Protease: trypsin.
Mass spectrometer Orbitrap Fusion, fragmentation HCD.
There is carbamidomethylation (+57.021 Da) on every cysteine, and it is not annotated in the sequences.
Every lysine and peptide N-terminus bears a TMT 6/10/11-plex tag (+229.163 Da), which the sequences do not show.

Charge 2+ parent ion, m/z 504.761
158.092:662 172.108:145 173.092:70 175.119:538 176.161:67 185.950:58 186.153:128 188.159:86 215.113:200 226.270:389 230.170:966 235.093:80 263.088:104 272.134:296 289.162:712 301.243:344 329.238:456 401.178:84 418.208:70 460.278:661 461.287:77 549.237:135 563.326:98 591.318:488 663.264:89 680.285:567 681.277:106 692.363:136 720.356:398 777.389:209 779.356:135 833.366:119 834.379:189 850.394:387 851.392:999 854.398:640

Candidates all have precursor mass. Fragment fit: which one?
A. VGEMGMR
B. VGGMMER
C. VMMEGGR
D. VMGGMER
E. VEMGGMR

VMMEGGR, labeled C. Ion types: b and y; matched: 3 for A, 3 for B, 10 for C, 5 for D and 3 for E.

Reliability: 0.99
What each peak is: 158.092 -> y1-NH3, 175.119 -> y1, 215.113 -> y2-NH3, 230.170 -> intact tag, 235.093 -> int(MM-CO), 263.088 -> int(MM), 272.134 -> y3-NH3, 289.162 -> y3, 301.243 -> a1, 329.238 -> b1, 401.178 -> y4-NH3, 418.208 -> y4, 460.278 -> b2, 549.237 -> y5, 563.326 -> a3, 591.318 -> b3, 663.264 -> y6-NH3, 680.285 -> y6, 692.363 -> a4, 720.356 -> b4, 777.389 -> b5